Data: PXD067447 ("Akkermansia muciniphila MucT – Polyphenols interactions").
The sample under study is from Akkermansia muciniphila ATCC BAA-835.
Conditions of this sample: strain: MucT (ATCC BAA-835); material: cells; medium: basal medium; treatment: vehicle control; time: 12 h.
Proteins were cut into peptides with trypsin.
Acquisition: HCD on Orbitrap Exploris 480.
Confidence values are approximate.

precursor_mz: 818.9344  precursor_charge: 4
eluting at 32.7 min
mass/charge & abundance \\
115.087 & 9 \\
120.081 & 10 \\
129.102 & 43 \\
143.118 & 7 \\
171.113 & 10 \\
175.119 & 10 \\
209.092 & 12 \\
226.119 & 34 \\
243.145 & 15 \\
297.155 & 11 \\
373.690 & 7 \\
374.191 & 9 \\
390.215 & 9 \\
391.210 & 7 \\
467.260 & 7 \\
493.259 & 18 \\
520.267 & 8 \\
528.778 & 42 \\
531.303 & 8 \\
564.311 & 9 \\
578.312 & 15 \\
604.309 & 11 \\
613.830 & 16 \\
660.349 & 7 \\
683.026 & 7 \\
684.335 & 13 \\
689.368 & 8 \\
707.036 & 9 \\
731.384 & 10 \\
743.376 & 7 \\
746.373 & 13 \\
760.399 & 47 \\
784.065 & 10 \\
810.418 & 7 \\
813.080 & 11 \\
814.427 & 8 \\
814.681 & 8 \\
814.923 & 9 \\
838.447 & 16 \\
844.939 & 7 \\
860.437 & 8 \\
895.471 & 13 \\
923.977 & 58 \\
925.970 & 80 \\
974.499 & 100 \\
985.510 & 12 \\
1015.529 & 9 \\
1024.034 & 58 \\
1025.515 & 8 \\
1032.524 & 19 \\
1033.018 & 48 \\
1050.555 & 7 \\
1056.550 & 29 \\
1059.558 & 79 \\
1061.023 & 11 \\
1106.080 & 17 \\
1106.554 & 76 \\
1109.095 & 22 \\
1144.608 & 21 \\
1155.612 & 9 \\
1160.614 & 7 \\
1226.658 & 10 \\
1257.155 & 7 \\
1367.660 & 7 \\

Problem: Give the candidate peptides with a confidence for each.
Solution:
- KNGLEFAPQAVAVTGTGSRLDKTAEAEGWLR, probability 0.99

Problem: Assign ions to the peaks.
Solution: y1 = 175.119, y4 = 531.303, y5 = 660.349, y6 = 731.384, y7 = 860.437, y9 = 1032.524, y10 = 1160.614, y15²⁺ = 844.939, y16²⁺ = 895.471, y17²⁺ = 923.977, y18²⁺ = 974.499, y19²⁺ = 1024.034, y19³⁺ = 683.026, y20²⁺ = 1059.558, y21²⁺ = 1109.095, y22²⁺ = 1144.608, y24²⁺ = 1257.155, y24³⁺ = 838.447, b2 = 243.145, b6 = 689.368, b7 = 760.399, b9 = 985.510, b9²⁺ = 493.259, b10 = 1056.550, b10²⁺ = 528.778, b11 = 1155.612, b11²⁺ = 578.312, b12 = 1226.658, b12²⁺ = 613.830, y19-NH3²⁺ = 1015.529, y20-H2O²⁺ = 1050.555, b2-NH3 = 226.119, b7-NH3 = 743.376, b10-NH3²⁺ = 520.267, prec-H2O⁴⁺ = 814.427, prec-NH3⁴⁺ = 814.681, int(GL-CO) = 143.118, int(GL) = 171.113, int(APQ) = 297.155, int(PQAVA) = 467.260, Imm-F = 120.081

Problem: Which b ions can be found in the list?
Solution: b2, b6, b7, b9, b10, b11 and b12.

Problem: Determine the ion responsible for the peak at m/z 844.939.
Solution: That peak, m/z 844.939, is y15²⁺: the last 15 residues (GSRLDKTAEAEGWLR), charge 2+.

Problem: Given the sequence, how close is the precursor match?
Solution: The expected m/z is 818.9310, making the error +4.1 ppm.

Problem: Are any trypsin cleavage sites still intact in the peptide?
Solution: Missed after K1, R19 and K22; count 3.